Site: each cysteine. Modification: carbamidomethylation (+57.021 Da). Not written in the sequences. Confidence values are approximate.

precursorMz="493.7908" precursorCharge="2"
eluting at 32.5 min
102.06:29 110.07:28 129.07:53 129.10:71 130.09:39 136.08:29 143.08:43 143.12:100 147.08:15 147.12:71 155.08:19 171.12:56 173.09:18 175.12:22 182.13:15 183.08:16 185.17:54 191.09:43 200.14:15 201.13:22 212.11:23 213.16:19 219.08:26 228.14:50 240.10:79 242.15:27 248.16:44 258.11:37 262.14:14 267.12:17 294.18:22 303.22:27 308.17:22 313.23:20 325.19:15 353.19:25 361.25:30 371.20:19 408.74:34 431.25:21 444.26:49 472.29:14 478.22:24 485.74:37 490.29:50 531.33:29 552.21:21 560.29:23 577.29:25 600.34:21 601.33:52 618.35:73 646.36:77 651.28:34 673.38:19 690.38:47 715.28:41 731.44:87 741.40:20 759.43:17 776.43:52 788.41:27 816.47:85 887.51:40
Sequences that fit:
- VAGIDIN[+0.9840]RK, 98%
Elemental formula: C42H75N13O14 | Monoisotopic mass: 985.5556 Da | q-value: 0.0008 | From protein: Large ribosomal subunit protein bL20 (rplT, A0A2R7ZZB3) | Location: 85-93 | Species: Carnobacterium divergens | Stretches of unproven order: I6-N7
Ions assigned: y1-H2O 129.10 | y1-NH3 130.09 | a2 143.12 | y1 147.12 | b2 171.12 | a3 200.14 | b3 228.14 | AGI internal 242.15 | y2 303.22 | y7++ 408.74 | y8++ 444.26 | y4 531.33 | y5 646.36 | y7 816.47 | y8 887.51

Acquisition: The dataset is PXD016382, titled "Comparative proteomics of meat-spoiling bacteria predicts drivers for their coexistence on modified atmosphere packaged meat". Experimental condition: material: bacterial cells; medium: meat simulation medium; time: exponential growth phase. Cleaved with trypsin. Tandem mass spectra were obtained on Q Exactive HF-X by means of HCD fragmentation.